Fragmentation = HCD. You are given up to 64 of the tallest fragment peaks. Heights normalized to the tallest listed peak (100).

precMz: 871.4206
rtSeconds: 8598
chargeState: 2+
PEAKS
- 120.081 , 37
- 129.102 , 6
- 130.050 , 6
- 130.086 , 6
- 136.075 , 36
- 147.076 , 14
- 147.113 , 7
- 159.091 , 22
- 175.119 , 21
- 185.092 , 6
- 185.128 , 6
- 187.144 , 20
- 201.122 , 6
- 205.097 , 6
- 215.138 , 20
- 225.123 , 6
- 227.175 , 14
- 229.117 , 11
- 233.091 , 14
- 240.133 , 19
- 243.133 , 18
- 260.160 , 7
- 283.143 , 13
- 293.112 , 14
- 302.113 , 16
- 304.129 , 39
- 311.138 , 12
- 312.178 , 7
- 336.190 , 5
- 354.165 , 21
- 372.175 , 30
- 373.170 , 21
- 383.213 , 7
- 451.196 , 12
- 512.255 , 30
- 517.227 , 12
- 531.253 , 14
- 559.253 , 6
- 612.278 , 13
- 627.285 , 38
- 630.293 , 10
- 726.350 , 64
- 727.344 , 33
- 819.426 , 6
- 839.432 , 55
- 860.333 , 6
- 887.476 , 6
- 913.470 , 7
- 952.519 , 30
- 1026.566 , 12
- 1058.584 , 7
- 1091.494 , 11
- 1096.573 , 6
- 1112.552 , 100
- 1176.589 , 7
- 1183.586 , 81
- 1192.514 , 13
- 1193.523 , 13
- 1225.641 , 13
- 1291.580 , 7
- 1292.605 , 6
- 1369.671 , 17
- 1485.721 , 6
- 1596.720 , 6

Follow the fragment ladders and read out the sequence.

With m/z 871.4206 and charge 2+, the precursor has a neutral mass of 1740.827 Da.

y ions, from the C-terminus, starting at water plus a proton (19.018):
y1 175.119: +156.101 = R
y2 312.178: +137.059 = H
y3 383.213: +71.035 = A
y4 512.255: +129.042 = E
y5 627.285: +115.030 = D
y6 726.350: +99.065 = V
y7 839.432: +113.082 = L/I
y8 952.519: +113.087 = L/I
y9 1112.552: +160.033 = C(+57.02)
y10 1183.586: +71.034 = A
y11 1369.671: +186.085 = W
From the last y ion up to MH+: 372.16 = a gap consistent with W + W

The b ions, taken from the N-terminus, build up from a proton (1.007):
b 373.170: +372.163 = a gap consistent with W + W
b 559.253: +186.083 = W
b 630.293: +71.040 = A

Putting the steps together: {372.163}WAC(cam)LLVDEAHR. This is not a full sequence. I and L are not distinguished.

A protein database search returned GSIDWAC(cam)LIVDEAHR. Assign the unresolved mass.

Gap 372.163 -> GSID (372.164)
The whole peptide comes to 1740.825 Da, against 1740.827 measured.

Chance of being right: 0.99
Labelled peaks: 1112.552 (y9), 1183.586 (y10), 726.350 (y6), 839.432 (y7), 627.285 (y5), 952.519 (y8), 512.255 (y4), 159.091 (immonium W), 175.119 (y1), 373.170 (b4), 240.133 (b3-H2O), 1369.671 (y11), 302.113 (int. DW), 531.253 (a5), 227.175 (int. LI), 612.278 (b6-H2O), 229.117 (int. ID), 630.293 (b6), 312.178 (y2), 383.213 (y3), 559.253 (b5), 201.122 (int. SI)